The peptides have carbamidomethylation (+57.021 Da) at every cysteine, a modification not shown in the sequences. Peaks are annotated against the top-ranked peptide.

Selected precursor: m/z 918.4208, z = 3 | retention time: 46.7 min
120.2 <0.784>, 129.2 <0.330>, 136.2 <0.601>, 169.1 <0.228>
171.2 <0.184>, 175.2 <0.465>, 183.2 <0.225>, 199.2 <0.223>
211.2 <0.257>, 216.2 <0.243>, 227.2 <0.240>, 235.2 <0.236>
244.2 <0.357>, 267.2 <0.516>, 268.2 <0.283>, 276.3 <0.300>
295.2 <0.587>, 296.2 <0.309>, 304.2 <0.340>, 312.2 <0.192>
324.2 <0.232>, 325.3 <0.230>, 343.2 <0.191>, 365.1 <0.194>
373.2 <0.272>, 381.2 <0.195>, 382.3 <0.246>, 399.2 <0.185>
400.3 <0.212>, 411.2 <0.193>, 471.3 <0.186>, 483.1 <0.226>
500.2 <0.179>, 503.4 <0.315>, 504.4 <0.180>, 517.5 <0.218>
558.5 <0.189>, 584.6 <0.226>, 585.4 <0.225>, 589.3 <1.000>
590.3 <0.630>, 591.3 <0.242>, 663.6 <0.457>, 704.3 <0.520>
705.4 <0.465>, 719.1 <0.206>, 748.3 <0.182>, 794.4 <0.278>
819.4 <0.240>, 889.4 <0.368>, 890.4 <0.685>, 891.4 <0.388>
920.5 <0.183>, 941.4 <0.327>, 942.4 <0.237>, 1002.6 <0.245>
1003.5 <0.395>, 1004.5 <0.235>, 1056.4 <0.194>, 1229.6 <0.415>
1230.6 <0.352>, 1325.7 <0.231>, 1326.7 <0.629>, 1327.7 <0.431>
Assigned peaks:
175.2  y1 +R
365.1  y2 +W[Trp->Kynurenin]
183.2  y2^2
312.2  y5^2 +SGN
794.4  y7 +GN
941.4  y8 +F
1056.4  y9 +D
343.2  b3 +RAD
471.3  b4 +K
400.3  b8^2
517.5  b10^2 +SF
211.2  b2-17
129.2  a1
120.2  F immonium
136.2  Y immonium
942.4  y8 13C
Assignment: RADKEGAASFYVVDTSDFGNSGNW[Trp->Kynurenin]R
Conf.: 40%
Neutral mass: 2752.241 Da

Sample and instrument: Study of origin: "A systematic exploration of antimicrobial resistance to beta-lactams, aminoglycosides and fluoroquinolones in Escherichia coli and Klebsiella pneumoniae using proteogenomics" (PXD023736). Sampled organism(s): Escherichia coli. Overnight Mueller-Hinton II broth cultures pelleted; lysis in deoxycholate buffer with heat and sonication, reduction, alkylation, acetone precipitation, trypsin digestion; nano-LC C18 90-min gradient, Orbitrap Fusion Lumos DDA, HCD with ion trap MS/MS. Sample details: material: cell pellet; medium: Mueller-Hinton II broth; time: overnight culture. The proteins underwent trypsin digestion. Precursors were fragmented using HCD; instrument: Orbitrap Fusion Lumos. Fragment masses are of low resolution, good to about 0.5 m/z.